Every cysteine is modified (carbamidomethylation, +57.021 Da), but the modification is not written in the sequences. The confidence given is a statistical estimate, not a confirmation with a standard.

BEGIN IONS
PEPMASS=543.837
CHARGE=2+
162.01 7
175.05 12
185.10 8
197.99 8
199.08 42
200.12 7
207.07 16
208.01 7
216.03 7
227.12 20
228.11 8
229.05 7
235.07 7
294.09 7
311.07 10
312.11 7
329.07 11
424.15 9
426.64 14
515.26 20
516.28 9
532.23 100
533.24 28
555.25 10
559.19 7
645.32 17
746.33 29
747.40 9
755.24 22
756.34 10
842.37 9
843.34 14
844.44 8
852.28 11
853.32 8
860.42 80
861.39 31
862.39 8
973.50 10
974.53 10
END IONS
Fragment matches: 175.05 (y1) | 199.08 (a2) | 227.12 (b2) | 424.15 (b4-H2O) | 515.26 (y4-NH3) | 516.28 (y4-NH3 isotope) | 532.23 (y4) | 533.24 (y4 isotope) | 555.25 (b5) | 645.32 (y5) | 746.33 (y6) | 842.37 (y7-H2O) | 843.34 (y7-NH3) | 844.44 (y7-NH3 isotope) | 860.42 (y7) | 861.39 (y7 isotope) | 973.50 (y8)
Likeliest peptide: ILNTIPLFR
Conf.: secure, 99%
Competing matches: none found
Modifications: none
Matched intensity: 67%
Backbone bonds with an ion: 6 of 8
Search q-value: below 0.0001
Taxon: Trichodesmium erythraeum
Precursor neutral mass: 1085.659 Da

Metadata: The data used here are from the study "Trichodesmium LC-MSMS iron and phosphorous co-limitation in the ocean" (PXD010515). Organism: Trichodesmium erythraeum IMS101. Experimental condition: strain: IMS101. Enzyme used for proteolysis: trypsin. Recorded on Orbitrap Fusion. Low-resolution MS/MS; allow 0.5 m/z on fragment masses.